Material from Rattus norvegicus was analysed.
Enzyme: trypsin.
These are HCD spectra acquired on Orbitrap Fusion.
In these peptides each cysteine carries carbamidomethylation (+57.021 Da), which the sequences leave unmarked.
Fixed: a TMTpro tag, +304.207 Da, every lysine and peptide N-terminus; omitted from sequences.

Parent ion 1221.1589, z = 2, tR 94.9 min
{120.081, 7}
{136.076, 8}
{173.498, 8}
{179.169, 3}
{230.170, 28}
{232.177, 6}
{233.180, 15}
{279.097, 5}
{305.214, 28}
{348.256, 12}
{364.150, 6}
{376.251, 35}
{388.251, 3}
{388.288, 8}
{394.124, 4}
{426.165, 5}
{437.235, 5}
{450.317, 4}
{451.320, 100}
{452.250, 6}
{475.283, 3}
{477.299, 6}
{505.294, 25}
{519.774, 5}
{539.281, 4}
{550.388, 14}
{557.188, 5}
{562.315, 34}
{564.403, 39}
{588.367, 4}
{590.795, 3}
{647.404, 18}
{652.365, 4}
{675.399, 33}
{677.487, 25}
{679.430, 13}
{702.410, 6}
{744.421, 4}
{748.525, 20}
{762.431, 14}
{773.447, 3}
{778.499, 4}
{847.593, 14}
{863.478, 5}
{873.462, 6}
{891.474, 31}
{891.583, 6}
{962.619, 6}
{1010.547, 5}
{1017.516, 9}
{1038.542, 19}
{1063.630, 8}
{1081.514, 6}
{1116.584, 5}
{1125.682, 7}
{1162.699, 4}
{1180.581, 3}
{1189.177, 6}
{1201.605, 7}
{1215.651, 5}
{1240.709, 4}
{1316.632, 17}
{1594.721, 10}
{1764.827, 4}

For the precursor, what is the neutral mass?
Neutral mass = 2 × (m/z − 1.00728) = 2440.303 Da.

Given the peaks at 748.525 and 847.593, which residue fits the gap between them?
The separation is 99.068, consistent with valine (V) at residue mass 99.068.

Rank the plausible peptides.
AEGISEFYDYDVALIK (very strong)

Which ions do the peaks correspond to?
451.320 is y1 +K, 564.403 is y2 +I, 677.487 is y3 +L, 748.525 is y4 +A, 847.593 is y5 +V, 962.619 is y6 +D, 1125.682 is y7 +Y, 1240.709 is y8 +D, 376.251 is b1 +A, 505.294 is b2 +E, 562.315 is b3 +G, 675.399 is b4 +I, 762.431 is b5 +S, 891.474 is b6 +E, 1038.542 is b7 +F, 1201.605 is b8 +Y, 1316.632 is b9 +D, 1594.721 is b11 +YD, 1764.827 is b13 +VA, 744.421 is b5-H2O, 873.462 is b6-H2O, 348.256 is a1, 477.299 is a2, 647.404 is a4, 863.478 is a6, 1010.547 is a7, 279.097 is int YD, 364.150 is int SEF, 394.124 is int DYD, 426.165 is int FYD, 557.188 is int YDYD, 120.081 is imm. F, 136.076 is imm. Y, 305.214 is cleaved tag
Looks chimeric with: M[+15.9949]SINAEDVVVGDLVEVK, charge 2, m/z 1221.17; its peaks: 539.281 is b2, 550.388 is y2, 652.365 is b3, 679.430 is y3, 778.499 is y4, 891.583 is y5, 1063.630 is y7, 1081.514 is b7, 1162.699 is y8, 1180.581 is b8